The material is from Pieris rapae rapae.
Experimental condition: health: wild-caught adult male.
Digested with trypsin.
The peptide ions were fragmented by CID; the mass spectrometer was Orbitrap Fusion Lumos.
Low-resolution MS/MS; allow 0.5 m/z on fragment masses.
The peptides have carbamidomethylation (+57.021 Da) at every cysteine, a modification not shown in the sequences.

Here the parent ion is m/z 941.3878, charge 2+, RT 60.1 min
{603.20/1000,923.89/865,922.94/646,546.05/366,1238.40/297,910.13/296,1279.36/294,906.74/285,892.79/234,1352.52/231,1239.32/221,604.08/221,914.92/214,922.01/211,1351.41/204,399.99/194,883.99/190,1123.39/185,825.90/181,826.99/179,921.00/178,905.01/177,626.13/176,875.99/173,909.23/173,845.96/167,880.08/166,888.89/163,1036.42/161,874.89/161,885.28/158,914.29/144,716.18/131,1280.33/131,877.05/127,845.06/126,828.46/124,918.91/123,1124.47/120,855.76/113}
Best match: EQCILDSCCIGPNCR
Certainty: high, 99%
Modifications: only the fixed ones | Chemical formula: C72H120N24O27S4 | Error: -1.4 ppm | Explained intensity: 39% | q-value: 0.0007 | Source protein: Amine oxidase domain-containing protein (PMACD_LOCUS1150, A0A821M062) | Measured neutral mass: 1880.761 Da | Residues whose order the peaks leave open: E1-I4, P12-R15
Explained peaks:
399.99	b3-18
546.05	y4
603.20	y5
604.08	y5 isotope
626.13	b5-18
716.18	y6
1036.42	y8
1123.39	y9
1124.47	y9 isotope
1238.40	y10
1239.32	y10 isotope
1279.36	b10
1280.33	b10 isotope
1351.41	y11